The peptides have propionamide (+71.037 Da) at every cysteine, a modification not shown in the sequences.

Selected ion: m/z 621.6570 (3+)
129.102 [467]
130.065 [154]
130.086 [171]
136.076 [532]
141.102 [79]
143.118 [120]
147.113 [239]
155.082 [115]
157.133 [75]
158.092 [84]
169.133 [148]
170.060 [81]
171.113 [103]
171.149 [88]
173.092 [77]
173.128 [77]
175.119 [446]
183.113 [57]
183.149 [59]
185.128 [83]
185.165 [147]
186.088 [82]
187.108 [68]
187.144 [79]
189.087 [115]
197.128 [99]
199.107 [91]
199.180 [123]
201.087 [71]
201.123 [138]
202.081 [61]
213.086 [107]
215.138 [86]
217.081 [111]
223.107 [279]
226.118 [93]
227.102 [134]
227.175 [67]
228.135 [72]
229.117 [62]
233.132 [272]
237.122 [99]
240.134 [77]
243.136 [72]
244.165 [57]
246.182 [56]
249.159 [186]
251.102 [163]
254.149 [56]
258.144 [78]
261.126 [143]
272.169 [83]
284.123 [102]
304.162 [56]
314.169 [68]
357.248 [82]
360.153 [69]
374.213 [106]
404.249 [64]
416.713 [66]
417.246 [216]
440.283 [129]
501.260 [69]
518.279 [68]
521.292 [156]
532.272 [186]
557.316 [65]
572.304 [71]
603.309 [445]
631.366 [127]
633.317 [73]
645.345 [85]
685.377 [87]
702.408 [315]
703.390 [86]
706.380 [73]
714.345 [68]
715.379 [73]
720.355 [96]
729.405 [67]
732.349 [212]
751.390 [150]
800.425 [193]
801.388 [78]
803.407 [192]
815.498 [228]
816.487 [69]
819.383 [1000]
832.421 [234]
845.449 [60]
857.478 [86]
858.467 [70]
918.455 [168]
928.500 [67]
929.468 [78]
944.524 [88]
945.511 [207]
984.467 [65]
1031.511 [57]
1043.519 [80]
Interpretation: M[+15.9949]LLNKTDLVSEADLER
Confidence in the match: almost certain
Modifications: oxidation on M1 | Chemical formula: C78H135N21O29S | Bonds covered: 12 of 15 | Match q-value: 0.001 | Protein match: CobW C-terminal domain-containing protein (PANT1444_LOCUS19898, A0A7S0NEY4) | Residues: 26-41 | Neutral mass: 1861.949 Da | Order taken from the database: N4-D7
Explained peaks: 158.092 y1-NH3; 175.119 y1; 197.128 b2-CH4SO; 233.132 a2; 261.126 b2; 304.162 y2; 374.213 b3; 416.713 b7²⁺; 417.246 y3; 532.272 y4; 603.309 y5; 714.345 y6-H2O; 732.349 y6; 819.383 y7; 832.421 b7; 858.467 y15²⁺; 918.455 y8; 945.511 b8

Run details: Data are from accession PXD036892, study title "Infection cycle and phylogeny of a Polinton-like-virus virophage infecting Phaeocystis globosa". Viral lysates: SDS lysis, SDS-PAGE and in-gel trypsin digestion, 60 min gradient. Cells: SDS lysis, bead beating and sonication, S-Trap in-solution trypsin digestion, 120 min gradient. Nano-LC-MS/MS on Q Exactive Plus or HF, positive mode, data-dependent HCD. Sample details: method: Q Exactive HF. Proteolytic enzyme: trypsin. Fragmentation was carried out by HCD.